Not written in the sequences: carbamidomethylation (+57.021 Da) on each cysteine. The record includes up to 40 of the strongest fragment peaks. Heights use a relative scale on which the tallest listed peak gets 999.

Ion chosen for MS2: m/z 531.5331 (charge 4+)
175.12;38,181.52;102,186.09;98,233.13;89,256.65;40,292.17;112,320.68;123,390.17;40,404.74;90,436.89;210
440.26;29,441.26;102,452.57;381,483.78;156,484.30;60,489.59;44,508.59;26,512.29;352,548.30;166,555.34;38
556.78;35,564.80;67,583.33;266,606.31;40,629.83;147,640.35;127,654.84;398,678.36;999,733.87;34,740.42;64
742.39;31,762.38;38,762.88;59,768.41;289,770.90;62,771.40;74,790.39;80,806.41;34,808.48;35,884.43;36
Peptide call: RAAAAAAGQPYESAPPSPVRR [near certain, 99%]
Bond coverage: 11 of 20
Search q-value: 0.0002
Neutral mass: 2122.103 Da
Explained peaks:
  175.12 y(1)
  186.09 GQ internal
  256.65 b(6) 2+
  292.17 b(7) 2+
  320.68 b(8) 2+
  390.17 PYE internal
  404.74 y(7) 2+
  440.26 y(8) 2+
  441.26 b(5)
  452.57 y(12) 3+
  483.78 y(9) 2+
  484.30 a(6)
  512.29 b(6)
  548.30 y(10) 2+
  555.34 a(7)
  583.33 b(7)
  629.83 y(11) 2+
  640.35 b(8)
  678.36 y(12) 2+
  733.87 y(13)-NH3 2+
  740.42 a(9)
  742.39 y(13) 2+
  762.38 y(14)-NH3 2+
  762.88 y(14)-NH3 2+ isotope
  768.41 b(9)
  770.90 y(14) 2+
  771.40 y(14) 2+ isotope
  806.41 y(15) 2+
  808.48 y(7)

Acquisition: Sample origin: Chlamydomonas reinhardtii. Experimental condition: strain: CC-4422 (dhc1b-3, mt+); genotype: dhc1b-3 temperature-sensitive dynein-2 heavy chain mutant; material: cilia; treatment: 34 °C for 10 hours, in situ DSSO cross-linking; medium: Tris-acetate-phosphate (TAP); extract: DSSO cross-linked peptides, size exclusion chromatography fraction; fraction: SEC C4. Enzyme used for proteolysis: trypsin. Analysis was carried out on Orbitrap Eclipse.